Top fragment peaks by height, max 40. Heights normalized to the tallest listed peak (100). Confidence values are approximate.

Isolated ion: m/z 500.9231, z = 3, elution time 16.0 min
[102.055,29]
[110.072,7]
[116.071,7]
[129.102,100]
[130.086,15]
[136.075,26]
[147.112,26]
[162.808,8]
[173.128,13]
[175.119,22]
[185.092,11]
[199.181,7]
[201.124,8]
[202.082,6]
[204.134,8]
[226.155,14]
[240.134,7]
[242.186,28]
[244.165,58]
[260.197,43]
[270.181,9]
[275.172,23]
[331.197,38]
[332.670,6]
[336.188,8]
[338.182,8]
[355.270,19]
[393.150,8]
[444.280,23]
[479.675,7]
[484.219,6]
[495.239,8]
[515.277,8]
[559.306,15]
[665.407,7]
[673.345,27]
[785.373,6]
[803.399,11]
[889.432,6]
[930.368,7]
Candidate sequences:
1. KKEEPSQ[+0.9840]NDISPK [weak]
2. KKEEPSQN[+0.9840]DISPK [very weak]
Source protein: Nucleolar RNA helicase 2 (DDX21, Q9NR30) | Residues: 79-91 | Species: Homo sapiens
Fragment annotation under the best match: 129.102 (b2^2); 244.165 (y2); 331.197 (y3); 102.055 (imm. E); 673.345 (y6); 147.112 (y1); 444.280 (y4); 130.086 (y1-NH3); 559.306 (y5); 226.155 (y2-H2O); 173.128 (int(IS-CO)); 185.092 (int(PS)); 495.239 (p-NH3^3); 515.277 (b4); 201.124 (int(IS)); 889.432 (y8); 785.373 (y7-NH3)

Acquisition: Organism: Homo sapiens. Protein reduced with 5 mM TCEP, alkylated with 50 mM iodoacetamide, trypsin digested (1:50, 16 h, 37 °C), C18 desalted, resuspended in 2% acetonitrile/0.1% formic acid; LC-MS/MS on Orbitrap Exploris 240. Sample conditions: treatment: untreated. Cleavage enzyme: trypsin. The measurements used Orbitrap Exploris 240 as the mass spectrometer and HCD for fragmentation.